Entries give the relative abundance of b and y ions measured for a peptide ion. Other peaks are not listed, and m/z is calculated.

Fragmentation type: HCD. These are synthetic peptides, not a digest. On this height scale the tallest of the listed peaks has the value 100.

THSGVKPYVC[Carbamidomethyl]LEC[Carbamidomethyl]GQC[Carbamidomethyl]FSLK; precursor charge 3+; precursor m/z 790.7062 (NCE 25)
(147.113 7.2) = y1; (239.114 50.4) = b2; (260.197 2.3) = y2; (326.146 8.1) = b3; (347.229 9.7) = y3;
(482.236 9.4) = b5; (485.261 9.3) = b9 2+; (500.223 4.3) = y8 2+; (564.744 2.7) = y9 2+; (565.277 24.7) = b10 2+;
(610.331 2.9) = b6; (621.286 2.2) = y10 2+; (621.819 14.5) = b11 2+; (654.328 10.7) = y5; (686.340 30.0) = b12 2+;
(701.302 9.8) = y11 2+; (766.355 11.3) = b13 2+; (782.387 3.8) = y6; (794.866 3.5) = b14 2+; (839.408 26.8) = y7;
(858.895 3.6) = b15 2+; (880.894 4.0) = y14 2+; (938.911 3.6) = b16 2+; (944.941 4.3) = y15 2+; (969.515 11.0) = b9;
(999.439 37.9) = y8; (1012.445 3.6) = b17 2+; (1022.986 23.0) = y17 2+; (1066.502 100.0) = y18 2+; (1128.481 30.0) = y9;
(1241.565 18.1) = y10; (1242.630 4.1) = b11; (1401.596 14.7) = y11; (1760.781 7.4) = y14

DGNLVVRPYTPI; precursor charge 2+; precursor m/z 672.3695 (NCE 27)
(229.155 100.0) = y2; (287.099 32.2) = b3; (330.202 7.8) = y3; (400.183 22.2) = b4; (499.251 8.8) = b5;
(558.296 5.4) = b10 2+; (598.320 5.3) = b6; (746.420 29.3) = y6; (754.421 13.8) = b7; (845.488 74.2) = y7;
(944.556 65.2) = y8; (1014.537 7.2) = b9; (1057.641 11.3) = y9; (1115.584 90.5) = b10

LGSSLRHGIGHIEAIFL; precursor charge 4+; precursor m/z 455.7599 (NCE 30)
(132.102 40.4) = y1; (171.113 4.1) = b2; (258.145 0.9) = b3; (279.170 10.0) = y2; (372.540 3.3) = b11 3+;
(376.214 1.6) = b7 2+; (404.725 0.9) = b8 2+; (410.235 1.8) = b12 3+; (453.249 28.0) = b13 3+; (476.928 33.8) = b14 3+;
(489.778 1.6) = b10 2+; (535.306 1.2) = y10 2+; (558.307 66.3) = b11 2+; (614.362 3.2) = b6; (614.849 16.9) = b12 2+;
(679.370 73.9) = b13 2+; (714.889 100.0) = b14 2+; (751.421 2.8) = b7; (771.431 10.9) = b15 2+; (808.442 1.6) = b8;
(921.526 3.1) = b9; (978.548 3.7) = b10; (1115.607 3.2) = b11

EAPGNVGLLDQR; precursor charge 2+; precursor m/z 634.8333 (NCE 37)
(175.119 8.2) = y1; (201.087 3.5) = b2; (303.178 100.0) = y2; (355.161 0.4) = b4; (418.204 8.3) = y3;
(469.204 0.3) = b5; (531.289 15.1) = y4; (534.793 9.0) = y10 2+; (568.273 0.7) = b6; (570.312 0.3) = y11 2+;
(644.373 11.0) = y5; (701.394 86.4) = y6; (800.462 20.7) = y7; (914.505 14.5) = y8; (971.527 30.4) = y9;
(1068.580 13.8) = y10

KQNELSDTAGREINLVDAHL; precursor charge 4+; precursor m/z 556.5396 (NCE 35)
(132.102 21.1) = y1; (250.627 8.5) = b4 2+; (257.161 7.8) = b2; (269.161 87.0) = y2; (277.650 4.3) = y5 2+;
(340.198 47.1) = y3; (350.685 11.1) = b6 2+; (371.204 14.4) = b3; (455.225 75.9) = y4; (458.722 6.4) = b8 2+;
(500.246 100.0) = b4; (554.293 51.0) = y5; (557.288 14.4) = b15 3+; (575.304 5.1) = y16 3+; (600.802 3.4) = b11 2+;
(613.330 35.5) = b5; (618.838 40.8) = y11 2+; (654.357 48.0) = y12 2+; (665.323 19.7) = b12 2+; (667.377 13.1) = y6;
(700.362 15.1) = b6; (704.881 30.8) = y13 2+; (721.865 14.8) = b13 2+; (762.394 26.4) = y14 2+; (778.887 56.8) = b14 2+;
(781.420 9.5) = y7; (805.910 20.2) = y15 2+; (815.389 26.4) = b7; (835.429 11.3) = b15 2+; (916.437 4.6) = b8

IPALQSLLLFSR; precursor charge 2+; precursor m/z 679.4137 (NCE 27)
(175.119 1.4) = y1; (211.144 8.5) = b2; (262.151 3.8) = y2; (282.181 18.9) = b3; (395.265 7.0) = b4;
(409.219 7.7) = y3; (482.285 0.7) = y8 2+; (522.303 7.8) = y4; (523.324 7.5) = b5; (538.827 0.9) = y9 2+;
(574.345 0.5) = y10 2+; (610.356 2.9) = b6; (622.872 100.0) = y11 2+; (635.388 10.0) = y5; (723.440 3.7) = b7;
(748.472 5.9) = y6; (835.504 21.9) = y7; (836.524 11.0) = b8; (949.608 1.2) = b9; (963.562 23.5) = y8;
(1076.646 11.5) = y9; (1096.677 0.7) = b10; (1147.683 16.7) = y10; (1244.736 4.7) = y11

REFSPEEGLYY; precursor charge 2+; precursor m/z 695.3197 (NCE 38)
(182.081 18.9) = y1; (286.151 5.1) = b2; (309.156 0.6) = b5 2+; (345.145 23.8) = y2; (373.677 1.3) = b6 2+;
(433.219 3.9) = b3; (438.198 1.9) = b7 2+; (466.709 2.4) = b8 2+; (520.251 18.9) = b4; (617.304 0.8) = b5;
(746.347 28.8) = b6; (875.389 19.0) = b7; (932.411 100.0) = b8; (1045.495 36.5) = b9; (1208.558 3.1) = b10

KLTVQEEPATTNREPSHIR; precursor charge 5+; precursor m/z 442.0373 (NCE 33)
(175.119 54.7) = y1; (213.135 2.0) = y3 2+; (242.186 15.6) = b2; (256.651 1.3) = y4 2+; (285.684 3.1) = b5 2+;
(288.203 11.0) = y2; (305.177 4.9) = y5 2+; (343.234 15.3) = b3; (350.205 1.2) = b6 2+; (370.532 2.2) = y9 3+;
(404.214 8.2) = y10 3+; (425.262 8.3) = y3; (427.893 4.7) = y11 3+; (442.302 29.5) = b4; (447.749 3.7) = y7 2+;
(460.244 57.4) = y12 3+; (504.770 14.8) = y8 2+; (512.294 5.6) = y4; (533.278 2.3) = b14 3+; (555.294 37.5) = y9 2+;
(570.361 13.4) = b5; (605.818 92.7) = y10 2+; (609.347 19.3) = y5; (641.337 100.0) = y11 2+; (689.863 23.6) = y12 2+;
(699.404 13.5) = b6; (738.389 3.2) = y6; (754.384 3.0) = y13 2+

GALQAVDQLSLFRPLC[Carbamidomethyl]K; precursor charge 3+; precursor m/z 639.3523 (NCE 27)
(129.066 2.8) = b2; (147.113 1.9) = y1; (242.150 32.3) = b3; (307.143 2.5) = y2; (337.194 0.3) = y5 2+;
(370.208 4.7) = b4; (410.729 0.5) = y6 2+; (441.246 5.6) = b5; (467.271 1.8) = y7 2+; (510.787 3.6) = y8 2+;
(517.280 6.2) = y4; (540.314 2.2) = b6; (567.329 4.2) = y9 2+; (631.358 10.8) = y10 2+; (655.341 0.8) = b7;
(673.381 3.9) = y5; (688.871 34.8) = y11 2+; (738.406 47.7) = y12 2+; (773.924 100.0) = y13 2+; (783.400 0.4) = b8;
(820.450 6.4) = y6; (837.953 39.5) = y14 2+; (894.495 8.5) = y15 2+; (896.484 0.3) = b9; (933.534 2.5) = y7;
(1020.566 8.9) = y8; (1133.650 3.0) = y9; (1261.708 1.1) = y10